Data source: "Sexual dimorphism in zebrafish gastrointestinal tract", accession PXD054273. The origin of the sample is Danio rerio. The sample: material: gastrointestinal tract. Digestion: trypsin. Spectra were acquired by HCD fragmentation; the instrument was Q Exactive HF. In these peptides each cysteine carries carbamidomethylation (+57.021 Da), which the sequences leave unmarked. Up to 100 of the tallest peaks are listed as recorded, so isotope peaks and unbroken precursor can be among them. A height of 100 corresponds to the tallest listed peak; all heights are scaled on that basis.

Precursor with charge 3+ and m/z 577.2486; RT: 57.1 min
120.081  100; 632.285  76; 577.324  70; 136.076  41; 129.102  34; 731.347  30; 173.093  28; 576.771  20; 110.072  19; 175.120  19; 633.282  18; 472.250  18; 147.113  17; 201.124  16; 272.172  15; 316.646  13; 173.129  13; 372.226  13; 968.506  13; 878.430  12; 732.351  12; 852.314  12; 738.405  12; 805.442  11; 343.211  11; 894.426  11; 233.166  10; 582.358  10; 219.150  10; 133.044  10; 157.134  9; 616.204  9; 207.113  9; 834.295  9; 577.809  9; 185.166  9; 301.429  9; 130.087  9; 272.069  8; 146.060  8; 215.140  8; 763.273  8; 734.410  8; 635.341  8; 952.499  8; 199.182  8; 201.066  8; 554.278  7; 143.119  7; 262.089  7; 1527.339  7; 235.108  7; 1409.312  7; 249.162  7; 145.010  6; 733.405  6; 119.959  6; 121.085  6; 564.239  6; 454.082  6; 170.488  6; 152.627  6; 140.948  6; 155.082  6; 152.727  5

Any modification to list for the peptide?
No.

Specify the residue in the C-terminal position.
It is arginine (R).

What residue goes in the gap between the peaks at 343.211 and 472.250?
Between the peaks lies a gap of 129.039, matching glutamate (E), for which the residue mass is 129.043.

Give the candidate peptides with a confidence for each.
{"QCEESFAFVCEAPR": "99%"}

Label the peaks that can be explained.
immonium F	120.081
immonium F 13C	121.085
immonium C(cam)	133.044
y1	175.120
internal-SF-28	207.113
internal-SF	235.108
b2-17	272.069
y2	272.172
y5^2	316.646
y3	343.211
y4	472.250
b5-18	616.204
y5	632.285
y6	731.347
y6 13C	732.351
b6-18	763.273
b7-18	834.295
b7	852.314
y7	878.430

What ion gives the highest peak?
That peak, m/z 120.081, is immonium F: the immonium ion of phenylalanine.

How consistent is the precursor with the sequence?
The calculated value is m/z 577.2485, and the resulting error is +0.2 ppm.